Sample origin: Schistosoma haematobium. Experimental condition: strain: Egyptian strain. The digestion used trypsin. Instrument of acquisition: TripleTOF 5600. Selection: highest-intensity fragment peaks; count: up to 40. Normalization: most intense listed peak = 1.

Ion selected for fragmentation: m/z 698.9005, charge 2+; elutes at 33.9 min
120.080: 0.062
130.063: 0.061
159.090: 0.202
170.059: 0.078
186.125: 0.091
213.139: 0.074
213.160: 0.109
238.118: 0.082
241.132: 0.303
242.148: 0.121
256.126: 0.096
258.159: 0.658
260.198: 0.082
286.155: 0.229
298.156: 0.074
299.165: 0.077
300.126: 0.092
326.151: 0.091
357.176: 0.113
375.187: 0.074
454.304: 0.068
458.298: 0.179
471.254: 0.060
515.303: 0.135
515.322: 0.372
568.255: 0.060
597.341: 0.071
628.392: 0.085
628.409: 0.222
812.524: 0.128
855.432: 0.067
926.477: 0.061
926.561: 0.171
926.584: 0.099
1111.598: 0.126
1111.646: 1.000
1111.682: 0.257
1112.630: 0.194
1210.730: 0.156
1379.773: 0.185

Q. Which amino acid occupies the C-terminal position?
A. It is lysine (K).

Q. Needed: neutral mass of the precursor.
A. 1395.786 Da. Working: subtract the proton mass 1.00728 from the m/z, then multiply by 2.

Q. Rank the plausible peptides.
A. WVGQNIALGPTIK [near certain]

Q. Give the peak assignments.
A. 1111.646: y11, 258.159: a2, 515.322: y5, 286.155: b2, 628.409: y6, 159.090: W immonium, 458.298: y4, 926.561: y9, 1210.730: y12, 812.524: y8, 260.198: y2, 597.341: y12-NH3++, 568.255: b5-NH3

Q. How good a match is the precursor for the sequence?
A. The mass error is -0.7 ppm, as the calculated m/z is 698.9010.

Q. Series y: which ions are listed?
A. y2, y4, y5, y6, y8, y9, y11 and y12.

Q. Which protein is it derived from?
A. SCP domain-containing protein (MS3_00000578, A0A922IKN5), residues 187 to 199 (not unique: other genes encoding it, 1).